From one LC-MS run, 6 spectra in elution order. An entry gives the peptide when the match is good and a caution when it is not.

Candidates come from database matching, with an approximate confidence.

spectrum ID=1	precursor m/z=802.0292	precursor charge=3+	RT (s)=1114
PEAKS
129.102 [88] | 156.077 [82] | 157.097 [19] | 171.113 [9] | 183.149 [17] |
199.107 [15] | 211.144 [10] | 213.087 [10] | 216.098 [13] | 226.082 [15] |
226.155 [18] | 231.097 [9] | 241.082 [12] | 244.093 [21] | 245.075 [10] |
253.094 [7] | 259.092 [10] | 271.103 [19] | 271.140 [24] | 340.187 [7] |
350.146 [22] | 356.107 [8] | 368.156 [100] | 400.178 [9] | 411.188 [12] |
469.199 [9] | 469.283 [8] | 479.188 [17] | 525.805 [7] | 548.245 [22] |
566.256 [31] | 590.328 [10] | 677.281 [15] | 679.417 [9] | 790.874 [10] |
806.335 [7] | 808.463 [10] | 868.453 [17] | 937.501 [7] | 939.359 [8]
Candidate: no reliable match
Measured neutral mass: 2403.066 Da

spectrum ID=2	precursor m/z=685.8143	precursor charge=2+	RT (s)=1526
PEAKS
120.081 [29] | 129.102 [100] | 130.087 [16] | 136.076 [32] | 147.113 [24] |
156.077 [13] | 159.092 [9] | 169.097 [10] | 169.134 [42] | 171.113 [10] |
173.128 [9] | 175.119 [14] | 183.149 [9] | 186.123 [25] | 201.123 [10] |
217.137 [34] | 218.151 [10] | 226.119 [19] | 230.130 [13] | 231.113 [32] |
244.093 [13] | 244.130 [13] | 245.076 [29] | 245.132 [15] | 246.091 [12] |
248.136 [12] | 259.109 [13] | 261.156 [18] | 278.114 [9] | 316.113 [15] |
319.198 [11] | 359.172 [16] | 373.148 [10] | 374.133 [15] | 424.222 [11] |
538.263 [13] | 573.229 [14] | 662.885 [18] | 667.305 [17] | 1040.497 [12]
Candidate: QFDEAIENYNK (98%)
Monoisotopic mass: 1369.6150 Da
Error: -0.7 ppm
Measured neutral mass: 1369.614 Da
Ions assigned:
147.113,y1
261.156,y2
424.222,y3
538.263,y4
667.305,y5
129.102,y1-H2O
130.087,y1-NH3
244.130,y2-NH3
259.109,b2-NH3
373.148,b3-H2O
374.133,b3-NH3
573.229,b5-H2O
248.136,a2
316.113,int. DEA
120.081,F immonium
136.076,Y immonium

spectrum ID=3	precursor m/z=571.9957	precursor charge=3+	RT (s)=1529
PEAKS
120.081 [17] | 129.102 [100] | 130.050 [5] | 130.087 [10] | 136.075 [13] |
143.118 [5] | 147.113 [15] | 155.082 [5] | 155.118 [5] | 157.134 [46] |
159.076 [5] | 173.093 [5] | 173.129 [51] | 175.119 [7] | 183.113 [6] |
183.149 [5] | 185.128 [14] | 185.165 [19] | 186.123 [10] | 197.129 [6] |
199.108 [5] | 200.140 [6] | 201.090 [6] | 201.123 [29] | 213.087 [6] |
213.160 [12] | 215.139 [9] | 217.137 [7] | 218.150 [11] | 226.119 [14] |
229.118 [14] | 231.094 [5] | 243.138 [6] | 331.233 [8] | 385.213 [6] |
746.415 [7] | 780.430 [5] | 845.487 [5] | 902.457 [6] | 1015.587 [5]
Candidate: ALESGKLDEVNKVLAK (90%)
Monoisotopic mass: 1712.9672 Da
Error: -1.2 ppm
Measured neutral mass: 1712.965 Da
Ions assigned:
147.113,y1
218.150,y2
331.233,y3
1015.587,y9
185.128,b2
129.102,y1-H2O
130.087,y1-NH3
200.140,y2-H2O
201.123,y2-NH3
157.134,a2

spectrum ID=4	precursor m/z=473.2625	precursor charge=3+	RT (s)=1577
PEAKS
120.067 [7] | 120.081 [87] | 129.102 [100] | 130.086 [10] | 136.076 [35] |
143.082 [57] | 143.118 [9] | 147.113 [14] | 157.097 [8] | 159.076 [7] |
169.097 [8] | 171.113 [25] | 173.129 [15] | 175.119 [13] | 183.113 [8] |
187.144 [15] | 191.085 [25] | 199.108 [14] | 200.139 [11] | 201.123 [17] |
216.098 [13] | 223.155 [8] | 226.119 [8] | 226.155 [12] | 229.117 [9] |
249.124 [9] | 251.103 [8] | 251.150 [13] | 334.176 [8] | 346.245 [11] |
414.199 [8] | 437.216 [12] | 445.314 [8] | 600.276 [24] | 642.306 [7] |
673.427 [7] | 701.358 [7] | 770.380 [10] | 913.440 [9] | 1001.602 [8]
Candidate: SMPTSGAIDLVAKK (90%)
Monoisotopic mass: 1416.7647 Da
Error: +0.7 ppm
Measured neutral mass: 1416.766 Da
Ions assigned:
147.113,y1
346.245,y3
445.314,y4
673.427,y6
1001.602,y10
129.102,y1-H2O
130.086,y1-NH3
191.085,a2

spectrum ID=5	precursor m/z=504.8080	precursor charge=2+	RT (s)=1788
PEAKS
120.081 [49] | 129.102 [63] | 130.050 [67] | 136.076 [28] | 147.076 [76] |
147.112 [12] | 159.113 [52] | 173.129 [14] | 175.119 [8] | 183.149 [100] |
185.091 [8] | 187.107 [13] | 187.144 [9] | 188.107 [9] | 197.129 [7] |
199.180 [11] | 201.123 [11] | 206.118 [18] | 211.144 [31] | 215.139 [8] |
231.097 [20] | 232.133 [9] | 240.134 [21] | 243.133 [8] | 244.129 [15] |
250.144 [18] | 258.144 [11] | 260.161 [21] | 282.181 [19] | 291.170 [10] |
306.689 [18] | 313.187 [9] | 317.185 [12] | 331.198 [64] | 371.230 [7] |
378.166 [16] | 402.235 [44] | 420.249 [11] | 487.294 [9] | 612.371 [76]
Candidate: unassigned
Measured neutral mass: 1007.601 Da

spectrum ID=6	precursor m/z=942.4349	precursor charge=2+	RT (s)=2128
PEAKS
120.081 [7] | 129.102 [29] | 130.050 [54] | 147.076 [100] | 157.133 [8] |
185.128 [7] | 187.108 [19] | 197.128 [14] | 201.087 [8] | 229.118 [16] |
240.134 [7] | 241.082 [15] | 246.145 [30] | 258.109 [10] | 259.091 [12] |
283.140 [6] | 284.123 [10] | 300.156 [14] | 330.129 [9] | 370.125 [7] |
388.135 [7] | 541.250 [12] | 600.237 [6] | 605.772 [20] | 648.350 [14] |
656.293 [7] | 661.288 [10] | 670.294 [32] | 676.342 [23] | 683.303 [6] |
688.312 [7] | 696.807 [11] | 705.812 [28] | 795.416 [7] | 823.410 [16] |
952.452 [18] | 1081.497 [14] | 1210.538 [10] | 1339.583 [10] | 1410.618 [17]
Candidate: no reliable match
Measured neutral mass: 1882.855 Da

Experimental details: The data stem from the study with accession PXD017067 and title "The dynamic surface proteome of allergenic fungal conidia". Sample conditions: organism: Alternaria alternata; material: resting conidia. Proteolysis: trypsin. Tandem mass spectra were obtained on Q Exactive.